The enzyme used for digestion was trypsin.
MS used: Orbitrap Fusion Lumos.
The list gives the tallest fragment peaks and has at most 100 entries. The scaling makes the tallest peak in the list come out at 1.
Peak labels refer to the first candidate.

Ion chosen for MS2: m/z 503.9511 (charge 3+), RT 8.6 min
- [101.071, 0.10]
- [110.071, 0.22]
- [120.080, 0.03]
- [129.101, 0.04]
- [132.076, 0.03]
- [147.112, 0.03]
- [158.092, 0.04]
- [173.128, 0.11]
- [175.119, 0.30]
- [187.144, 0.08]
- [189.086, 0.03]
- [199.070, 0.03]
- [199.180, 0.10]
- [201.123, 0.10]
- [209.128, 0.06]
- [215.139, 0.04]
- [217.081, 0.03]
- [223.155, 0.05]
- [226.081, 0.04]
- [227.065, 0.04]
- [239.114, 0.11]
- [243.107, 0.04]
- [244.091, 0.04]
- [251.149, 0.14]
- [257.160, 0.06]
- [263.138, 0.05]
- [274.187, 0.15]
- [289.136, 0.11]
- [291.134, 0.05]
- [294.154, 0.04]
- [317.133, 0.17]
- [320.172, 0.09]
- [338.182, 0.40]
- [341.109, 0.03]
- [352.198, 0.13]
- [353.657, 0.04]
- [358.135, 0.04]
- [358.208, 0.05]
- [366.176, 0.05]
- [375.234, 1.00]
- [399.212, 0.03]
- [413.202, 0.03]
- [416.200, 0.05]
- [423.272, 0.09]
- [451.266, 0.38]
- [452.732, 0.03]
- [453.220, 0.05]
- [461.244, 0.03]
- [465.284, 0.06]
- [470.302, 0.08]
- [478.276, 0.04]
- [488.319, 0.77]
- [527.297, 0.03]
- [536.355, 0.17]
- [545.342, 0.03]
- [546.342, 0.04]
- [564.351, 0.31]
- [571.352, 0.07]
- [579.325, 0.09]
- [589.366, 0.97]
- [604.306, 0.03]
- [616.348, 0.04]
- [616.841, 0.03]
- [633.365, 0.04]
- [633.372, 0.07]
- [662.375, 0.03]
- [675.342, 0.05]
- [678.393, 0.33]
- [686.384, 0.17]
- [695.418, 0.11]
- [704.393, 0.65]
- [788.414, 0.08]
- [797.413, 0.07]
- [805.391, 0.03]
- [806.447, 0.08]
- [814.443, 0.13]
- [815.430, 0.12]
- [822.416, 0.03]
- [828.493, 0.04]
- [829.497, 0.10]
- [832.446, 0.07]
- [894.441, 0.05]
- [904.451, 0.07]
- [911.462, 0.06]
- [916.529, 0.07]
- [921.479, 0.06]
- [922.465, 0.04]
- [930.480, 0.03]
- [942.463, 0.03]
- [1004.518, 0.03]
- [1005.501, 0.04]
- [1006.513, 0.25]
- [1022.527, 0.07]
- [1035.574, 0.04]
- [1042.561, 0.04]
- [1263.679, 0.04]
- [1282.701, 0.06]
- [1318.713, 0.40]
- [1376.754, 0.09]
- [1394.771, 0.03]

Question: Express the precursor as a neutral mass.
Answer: From (m/z − 1.00728) × 3 we get 1508.831 Da.

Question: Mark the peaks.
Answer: 375.234 y3 | 589.366 y5 | 488.319 y4 | 704.393 y6 | 338.182 b3 | 451.266 b4 | 678.393 b6 | 564.351 b5 | 175.119 y1 | 110.071 H immonium | 536.355 a5 | 686.384 y6-H2O | 274.187 y2 | 251.149 internal-HL | 814.443 y7-H2O | 352.198 internal-THL | 815.430 y7-NH3 | 239.114 internal-TH | 173.128 a2 | 101.071 Q immonium | 201.123 b2 | 320.172 b3-H2O | 423.272 a4 | 187.144 internal-TL-CO | 806.447 b7 | 571.352 y5-H2O | 832.446 y7 | 1022.527 b9 | 904.451 b8-NH3 | 921.479 b8 | 465.284 internal-THLL | 257.160 y2-NH3 | 358.208 y3-NH3 | 223.155 internal-HL-CO | 1005.501 b9-NH3 | 546.342 b5-H2O | 478.276 internal-HLLN | 215.139 internal-TL | 158.092 y1-NH3 | 243.107 internal-NQ | 1042.561 y9-NH3 | 244.091 internal-QD | 358.135 internal-NQD | 199.070 internal-DT-H2O | 452.732 b8-NH3^2 | 1004.518 b9-H2O | 217.081 internal-DT | 189.086 internal-DT-CO | 461.244 b8^2

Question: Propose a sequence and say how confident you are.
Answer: VTHLLNQDTLTVR
How sure: 0.99
Runners-up: -

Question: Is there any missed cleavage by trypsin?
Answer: Missed cleavages: none.

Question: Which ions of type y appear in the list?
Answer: y1, y2, y3, y4, y5, y6 and y7.